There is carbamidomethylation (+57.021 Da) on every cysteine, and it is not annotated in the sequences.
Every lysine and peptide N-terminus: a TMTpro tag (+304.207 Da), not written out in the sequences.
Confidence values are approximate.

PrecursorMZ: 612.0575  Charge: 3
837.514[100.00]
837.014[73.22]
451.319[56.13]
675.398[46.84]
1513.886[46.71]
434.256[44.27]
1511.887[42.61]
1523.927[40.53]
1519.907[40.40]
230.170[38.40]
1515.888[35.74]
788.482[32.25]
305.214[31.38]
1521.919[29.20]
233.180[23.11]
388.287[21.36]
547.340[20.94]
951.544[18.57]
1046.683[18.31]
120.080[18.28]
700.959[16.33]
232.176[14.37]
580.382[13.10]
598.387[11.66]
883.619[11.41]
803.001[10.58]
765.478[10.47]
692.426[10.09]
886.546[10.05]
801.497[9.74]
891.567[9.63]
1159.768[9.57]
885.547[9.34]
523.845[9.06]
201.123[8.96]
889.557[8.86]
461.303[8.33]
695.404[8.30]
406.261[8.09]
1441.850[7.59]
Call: EIQIYKK
Confidence: confident
Calculated mass: 1833.1546 Da; Error: -2.1 ppm; Explained intensity: 45%; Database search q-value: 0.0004; Organism: Homo sapiens
Annotation:
451.319 → y(1)
883.619 → y(2)
1046.683 → y(3)
523.845 → y(3) 2+
1159.768 → y(4)
580.382 → y(4) 2+
700.959 → y(6) 2+
434.256 → b(1)
547.340 → b(2)
675.398 → b(3)
788.482 → b(4)
951.544 → b(5)
692.426 → b(6) 2+
406.261 → a(1)
837.514 → int(QIYK)
305.214 → tag ion

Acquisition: The material is from Homo sapiens. The sample was digested using trypsin. Fragmentation: HCD; instrument: Orbitrap Exploris 480.